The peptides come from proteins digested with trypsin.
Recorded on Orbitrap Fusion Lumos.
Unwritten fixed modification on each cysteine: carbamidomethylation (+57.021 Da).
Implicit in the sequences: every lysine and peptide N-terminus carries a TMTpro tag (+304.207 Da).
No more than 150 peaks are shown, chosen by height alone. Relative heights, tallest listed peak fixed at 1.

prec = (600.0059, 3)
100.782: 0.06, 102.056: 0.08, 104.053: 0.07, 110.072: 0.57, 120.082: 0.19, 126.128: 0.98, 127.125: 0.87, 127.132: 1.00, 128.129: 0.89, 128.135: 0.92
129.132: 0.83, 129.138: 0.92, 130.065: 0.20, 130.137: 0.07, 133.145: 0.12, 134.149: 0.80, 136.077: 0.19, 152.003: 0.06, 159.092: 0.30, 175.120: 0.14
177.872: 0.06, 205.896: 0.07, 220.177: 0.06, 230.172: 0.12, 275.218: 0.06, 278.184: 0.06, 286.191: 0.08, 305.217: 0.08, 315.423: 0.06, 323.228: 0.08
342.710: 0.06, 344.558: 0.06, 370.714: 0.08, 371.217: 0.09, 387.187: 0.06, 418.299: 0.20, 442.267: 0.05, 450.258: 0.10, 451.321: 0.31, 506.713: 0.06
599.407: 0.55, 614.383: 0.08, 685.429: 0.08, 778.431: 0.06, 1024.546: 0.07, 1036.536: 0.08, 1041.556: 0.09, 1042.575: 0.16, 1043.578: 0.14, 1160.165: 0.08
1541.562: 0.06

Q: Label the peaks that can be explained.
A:
- 451.321: y1
- 614.383: y2
- 685.429: y3
- 418.299: b1
- 278.184: b2++
- 342.710: b3++
- 371.217: b4++
- 102.056: E immonium
- 110.072: H immonium
- 136.077: Y immonium
- 159.092: W immonium
- 305.217: cleaved tag
- 126.128: reporter
- 127.125: reporter
- 127.132: reporter
- 128.129: reporter
- 128.135: reporter
- 129.132: reporter
- 129.138: reporter
- 130.137: reporter
- 133.145: reporter
- 134.149: reporter

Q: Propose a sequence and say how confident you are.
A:
1. IHEGWWAYK [99%]

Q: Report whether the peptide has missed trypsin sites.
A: No missed sites.

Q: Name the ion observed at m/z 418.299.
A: The annotation at m/z 418.299 is b1, which stands for the first residue (I), charge 1+.

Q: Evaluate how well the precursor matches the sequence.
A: Error in ppm: +5.5 (calculated m/z 600.0026).